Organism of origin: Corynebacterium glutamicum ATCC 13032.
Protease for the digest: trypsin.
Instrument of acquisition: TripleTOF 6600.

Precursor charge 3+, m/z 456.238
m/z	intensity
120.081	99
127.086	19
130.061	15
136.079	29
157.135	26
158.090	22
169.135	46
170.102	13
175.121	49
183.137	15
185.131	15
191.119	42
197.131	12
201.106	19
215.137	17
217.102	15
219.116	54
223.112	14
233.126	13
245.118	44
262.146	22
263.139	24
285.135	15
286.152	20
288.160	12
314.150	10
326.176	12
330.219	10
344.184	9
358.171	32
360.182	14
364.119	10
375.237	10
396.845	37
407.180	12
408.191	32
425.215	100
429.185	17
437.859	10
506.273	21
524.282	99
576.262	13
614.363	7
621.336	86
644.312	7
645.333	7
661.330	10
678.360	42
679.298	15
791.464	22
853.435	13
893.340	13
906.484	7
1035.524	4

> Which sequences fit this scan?
FALEDLGPVYSR
Est. probability: 99%
Alternatives: none

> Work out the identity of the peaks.
120.081 is immonium F | 136.079 is immonium Y | 157.135 is int AL-CO | 158.090 is y1-NH3 | 175.121 is y1 | 185.131 is int AL | 191.119 is a2 | 201.106 is b2-H2O | 219.116 is b2 | 262.146 is y2 | 263.139 is int VY | 408.191 is y3-NH3 | 425.215 is y3 | 506.273 is y4-H2O | 524.282 is y4 | 576.262 is b5 | 621.336 is y5 | 661.330 is y6-NH3 | 678.360 is y6 | 906.484 is y8 | 1035.524 is y9

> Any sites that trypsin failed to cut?
None were missed.